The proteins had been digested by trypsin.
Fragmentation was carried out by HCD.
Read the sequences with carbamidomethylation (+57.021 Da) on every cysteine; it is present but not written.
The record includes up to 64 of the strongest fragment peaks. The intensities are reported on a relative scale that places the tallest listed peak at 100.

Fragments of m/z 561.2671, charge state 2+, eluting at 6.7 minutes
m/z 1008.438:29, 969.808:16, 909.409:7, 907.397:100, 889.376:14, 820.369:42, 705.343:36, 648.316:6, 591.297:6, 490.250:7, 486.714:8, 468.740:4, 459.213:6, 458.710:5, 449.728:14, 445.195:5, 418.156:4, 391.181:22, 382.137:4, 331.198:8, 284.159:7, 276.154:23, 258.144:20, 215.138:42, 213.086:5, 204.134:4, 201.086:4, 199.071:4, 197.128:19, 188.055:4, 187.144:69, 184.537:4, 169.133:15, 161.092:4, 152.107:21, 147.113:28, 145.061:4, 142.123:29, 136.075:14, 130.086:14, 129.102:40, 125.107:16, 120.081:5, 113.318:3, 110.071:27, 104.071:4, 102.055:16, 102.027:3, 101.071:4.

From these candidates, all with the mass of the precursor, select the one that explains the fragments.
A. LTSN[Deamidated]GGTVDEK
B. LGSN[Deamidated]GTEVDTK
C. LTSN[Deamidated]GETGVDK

A, that is, LTSN[Deamidated]GGTVDEK. Number of matched b and y ions: 11 for A, 4 for B and 7 for C.

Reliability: 90%
Peaks accounted for:
- Imm-E, 102.055
- y1-18, 129.102
- y1-17, 130.086
- y1, 147.113
- a2, 187.144
- b2-18, 197.128
- b2, 215.138
- y2-18, 258.144
- y2, 276.154
- b3-18, 284.159
- y3, 391.181
- y9-18^2, 445.195
- y4, 490.250
- y5, 591.297
- y6, 648.316
- y7, 705.343
- y8, 820.369
- y9-18, 889.376
- y9, 907.397
- y10, 1008.438